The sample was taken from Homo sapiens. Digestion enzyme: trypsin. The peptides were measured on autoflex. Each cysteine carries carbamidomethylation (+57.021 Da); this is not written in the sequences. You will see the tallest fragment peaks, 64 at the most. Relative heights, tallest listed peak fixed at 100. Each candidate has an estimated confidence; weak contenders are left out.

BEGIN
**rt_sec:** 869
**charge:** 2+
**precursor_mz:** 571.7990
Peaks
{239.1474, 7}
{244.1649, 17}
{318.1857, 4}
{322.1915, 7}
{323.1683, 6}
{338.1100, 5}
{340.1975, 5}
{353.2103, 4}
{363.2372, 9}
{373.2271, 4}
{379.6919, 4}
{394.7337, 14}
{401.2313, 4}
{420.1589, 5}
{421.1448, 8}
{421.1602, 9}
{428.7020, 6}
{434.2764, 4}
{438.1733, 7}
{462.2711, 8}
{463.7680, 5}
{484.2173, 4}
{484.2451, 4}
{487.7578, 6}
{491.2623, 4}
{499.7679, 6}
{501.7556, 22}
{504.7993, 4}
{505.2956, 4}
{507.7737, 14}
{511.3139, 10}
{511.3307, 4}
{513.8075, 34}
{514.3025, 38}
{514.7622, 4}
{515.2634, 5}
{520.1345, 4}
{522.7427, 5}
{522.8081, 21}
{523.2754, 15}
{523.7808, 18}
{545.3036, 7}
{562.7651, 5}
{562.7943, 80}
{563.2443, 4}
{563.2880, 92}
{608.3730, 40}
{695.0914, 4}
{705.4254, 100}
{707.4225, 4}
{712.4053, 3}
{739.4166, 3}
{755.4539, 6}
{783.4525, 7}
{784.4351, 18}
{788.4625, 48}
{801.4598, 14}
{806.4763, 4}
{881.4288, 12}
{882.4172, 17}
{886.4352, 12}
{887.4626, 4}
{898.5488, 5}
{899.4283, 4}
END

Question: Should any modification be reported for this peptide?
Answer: Yes, list phosphorylation on T3.

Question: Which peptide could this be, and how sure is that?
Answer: QKT[Phospho]PPPVAPK [0.99]

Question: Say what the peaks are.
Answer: y2 +PK (244.1649), y5 +PVA (511.3307), y6 +P (608.3730), y7 +P (705.4254), y8 +T[Phospho] (886.4352), y9^2 +K (507.7737), b3 +QKT[Phospho] (438.1733), b8 (899.4283), y8-H3PO4 (788.4625), y8-H3PO4^2 (394.7337), b2-H2O (239.1474), b3-H3PO4 (340.1975), b3-H2O (420.1589), b3-NH3 (421.1448), b8-H3PO4 (801.4598), b8-H2O (881.4288), b8-NH3 (882.4172), b8-H3PO4^2 (401.2313), precursor-H3PO4^2 (522.8081), precursor-H2O^2 (562.7943), precursor-NH3^2 (563.2880), internal PPPVA (462.2711)

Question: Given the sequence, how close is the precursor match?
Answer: Expected m/z 571.8021; deviation -5.4 ppm.